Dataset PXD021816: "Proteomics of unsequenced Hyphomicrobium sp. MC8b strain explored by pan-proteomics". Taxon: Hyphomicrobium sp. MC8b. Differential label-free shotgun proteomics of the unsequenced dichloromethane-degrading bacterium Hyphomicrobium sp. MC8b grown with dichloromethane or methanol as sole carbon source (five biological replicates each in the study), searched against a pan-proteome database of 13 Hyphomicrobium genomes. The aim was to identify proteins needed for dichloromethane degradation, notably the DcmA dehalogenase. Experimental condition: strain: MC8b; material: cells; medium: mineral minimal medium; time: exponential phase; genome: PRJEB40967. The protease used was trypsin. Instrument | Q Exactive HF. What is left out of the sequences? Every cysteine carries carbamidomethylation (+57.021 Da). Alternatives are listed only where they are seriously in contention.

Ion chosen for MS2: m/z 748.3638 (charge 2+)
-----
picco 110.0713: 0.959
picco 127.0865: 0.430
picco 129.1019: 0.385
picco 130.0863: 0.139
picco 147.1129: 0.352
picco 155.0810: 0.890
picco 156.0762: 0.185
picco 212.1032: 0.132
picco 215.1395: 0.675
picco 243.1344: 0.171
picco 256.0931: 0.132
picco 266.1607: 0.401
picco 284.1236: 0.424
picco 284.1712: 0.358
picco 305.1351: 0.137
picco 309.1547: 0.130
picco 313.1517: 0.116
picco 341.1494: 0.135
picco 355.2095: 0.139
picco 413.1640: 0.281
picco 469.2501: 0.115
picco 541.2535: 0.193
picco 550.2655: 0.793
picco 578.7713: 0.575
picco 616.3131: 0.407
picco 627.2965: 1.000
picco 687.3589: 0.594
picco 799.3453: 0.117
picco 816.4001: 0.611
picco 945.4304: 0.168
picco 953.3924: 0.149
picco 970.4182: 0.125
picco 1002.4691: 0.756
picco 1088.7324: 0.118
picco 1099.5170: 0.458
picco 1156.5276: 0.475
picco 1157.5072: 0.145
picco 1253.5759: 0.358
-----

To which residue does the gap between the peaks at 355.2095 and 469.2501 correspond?
Gap 114.0406: asparagine (N), residue mass 114.0429.

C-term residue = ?
Lysine, symbol K.

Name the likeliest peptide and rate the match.
1. IEPGPGEEAFNAHK	confident

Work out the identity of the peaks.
{"110.0713": "H immonium", "127.0865": "internal PG-CO", "129.1019": "y1-H2O", "130.0863": "y1-NH3", "147.1129": "y1", "155.0810": "internal PG", "212.1032": "internal GPG", "215.1395": "a2", "243.1344": "b2", "266.1607": "y2-H2O", "284.1236": "internal EPG", "284.1712": "y2", "309.1547": "internal PGPG", "355.2095": "y3", "413.1640": "internal PGEE", "469.2501": "y4", "541.2535": "y10-H2O++", "550.2655": "y10++", "578.7713": "y11++", "616.3131": "y5", "627.2965": "y12++", "687.3589": "y6", "816.4001": "y7", "945.4304": "y8", "1002.4691": "y9", "1099.5170": "y10", "1156.5276": "y11", "1253.5759": "y12"}

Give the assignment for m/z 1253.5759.
That peak, m/z 1253.5759, is y12: the last 12 residues (PGPGEEAFNAHK), charge 1+.

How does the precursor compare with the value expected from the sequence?
Theoretical m/z = 748.3624, thus error = +1.8 ppm.

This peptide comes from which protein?
Polyphosphate kinase (ppk, N0B869, Hyphomicrobium denitrificans), residues 683 to 696.

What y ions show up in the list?
y1, y2, y3, y4, y5, y6, y7, y8, y9, y10, y11 and y12.